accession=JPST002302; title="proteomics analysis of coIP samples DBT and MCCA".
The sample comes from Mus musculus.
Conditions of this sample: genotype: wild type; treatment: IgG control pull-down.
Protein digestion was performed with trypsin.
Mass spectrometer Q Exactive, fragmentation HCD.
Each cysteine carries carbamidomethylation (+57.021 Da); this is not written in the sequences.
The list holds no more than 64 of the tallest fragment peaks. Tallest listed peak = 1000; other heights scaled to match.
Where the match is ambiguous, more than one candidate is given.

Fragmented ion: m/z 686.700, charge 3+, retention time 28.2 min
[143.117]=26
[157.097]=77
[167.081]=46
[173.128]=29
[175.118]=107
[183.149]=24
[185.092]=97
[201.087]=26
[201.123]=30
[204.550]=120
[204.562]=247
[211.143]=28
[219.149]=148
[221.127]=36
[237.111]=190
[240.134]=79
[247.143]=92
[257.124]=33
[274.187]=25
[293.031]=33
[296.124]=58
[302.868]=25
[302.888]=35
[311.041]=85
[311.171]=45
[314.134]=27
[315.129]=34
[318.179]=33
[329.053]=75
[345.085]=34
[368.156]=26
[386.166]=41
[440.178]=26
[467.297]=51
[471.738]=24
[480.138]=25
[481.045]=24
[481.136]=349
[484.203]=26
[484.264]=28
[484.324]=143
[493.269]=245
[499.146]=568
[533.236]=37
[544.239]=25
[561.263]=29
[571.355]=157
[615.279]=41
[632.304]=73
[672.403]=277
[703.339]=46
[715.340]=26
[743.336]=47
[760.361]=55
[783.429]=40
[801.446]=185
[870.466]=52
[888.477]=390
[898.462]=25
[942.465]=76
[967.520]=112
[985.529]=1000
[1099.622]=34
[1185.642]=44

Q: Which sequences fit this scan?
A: VFAENAAGLSLPSETSPLVR (0.99)

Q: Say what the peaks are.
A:
ion	m/z
y9	985.529
y8	888.477
y6	672.403
y9(2+)	493.269
y7	801.446
y5	571.355
a2	219.149
y4	484.324
y9-H2O	967.520
y1	175.118
PS internal	185.092
b2	247.143
PS-CO internal	157.097
b10-H2O	942.465
b6	632.304
PSE-H2O internal	296.124
b8	760.361
y8-H2O	870.466
y4-NH3	467.297
b8-NH3	743.336
b7	703.339
PS-H2O internal	167.081
y11	1185.642
AENA internal	386.166
b6-NH3	615.279
y7-H2O	783.429
AEN internal	315.129
b3	318.179
NAA internal	257.124
LS internal	201.123
b5	561.263
LS-CO internal	173.128
LP internal	211.143
y9-H2O(2+)	484.264
PSE internal	314.134
AE internal	201.087
y2	274.187
b5-NH3	544.239
LP-CO internal	183.149

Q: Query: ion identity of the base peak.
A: At m/z 985.529 the ion is y9, which denotes the last 9 residues (PSETSPLVR), charge 1+.